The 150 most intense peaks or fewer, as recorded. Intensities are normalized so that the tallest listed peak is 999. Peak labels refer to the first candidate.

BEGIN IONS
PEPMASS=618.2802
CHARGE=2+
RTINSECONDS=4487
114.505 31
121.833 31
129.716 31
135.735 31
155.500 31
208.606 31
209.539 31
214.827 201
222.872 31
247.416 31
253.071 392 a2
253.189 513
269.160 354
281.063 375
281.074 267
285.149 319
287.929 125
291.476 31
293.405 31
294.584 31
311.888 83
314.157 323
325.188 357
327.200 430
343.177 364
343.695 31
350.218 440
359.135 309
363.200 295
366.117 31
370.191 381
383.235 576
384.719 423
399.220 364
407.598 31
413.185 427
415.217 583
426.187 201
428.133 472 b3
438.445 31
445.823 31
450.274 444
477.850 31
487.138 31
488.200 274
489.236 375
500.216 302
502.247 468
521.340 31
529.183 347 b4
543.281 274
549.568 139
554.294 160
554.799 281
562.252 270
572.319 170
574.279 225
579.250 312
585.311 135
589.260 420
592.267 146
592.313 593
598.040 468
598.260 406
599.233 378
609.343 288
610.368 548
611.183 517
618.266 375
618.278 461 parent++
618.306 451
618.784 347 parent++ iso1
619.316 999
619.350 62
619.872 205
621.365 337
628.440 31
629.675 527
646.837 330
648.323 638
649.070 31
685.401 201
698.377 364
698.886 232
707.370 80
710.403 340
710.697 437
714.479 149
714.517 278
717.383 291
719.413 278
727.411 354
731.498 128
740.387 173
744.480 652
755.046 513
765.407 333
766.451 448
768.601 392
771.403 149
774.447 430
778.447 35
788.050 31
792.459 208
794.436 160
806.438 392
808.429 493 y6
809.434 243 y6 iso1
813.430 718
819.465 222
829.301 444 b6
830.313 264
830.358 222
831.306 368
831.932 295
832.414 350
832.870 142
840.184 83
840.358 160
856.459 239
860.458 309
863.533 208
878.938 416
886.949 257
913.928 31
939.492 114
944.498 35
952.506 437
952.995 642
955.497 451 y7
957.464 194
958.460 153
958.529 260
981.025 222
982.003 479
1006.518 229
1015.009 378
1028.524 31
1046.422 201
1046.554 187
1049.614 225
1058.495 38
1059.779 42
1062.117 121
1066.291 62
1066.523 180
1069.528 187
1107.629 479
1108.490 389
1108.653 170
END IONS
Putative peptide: C[+39.9949]HFTWNLFK
P(correct): 25%
Other candidates: none close

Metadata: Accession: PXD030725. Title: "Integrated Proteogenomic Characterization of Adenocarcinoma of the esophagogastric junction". Origin (species): Homo sapiens. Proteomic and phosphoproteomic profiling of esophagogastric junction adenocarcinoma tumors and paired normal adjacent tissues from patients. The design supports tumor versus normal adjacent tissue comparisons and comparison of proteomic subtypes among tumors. Digestion was done with trypsin. The experiment used autoflex as its mass spectrometer.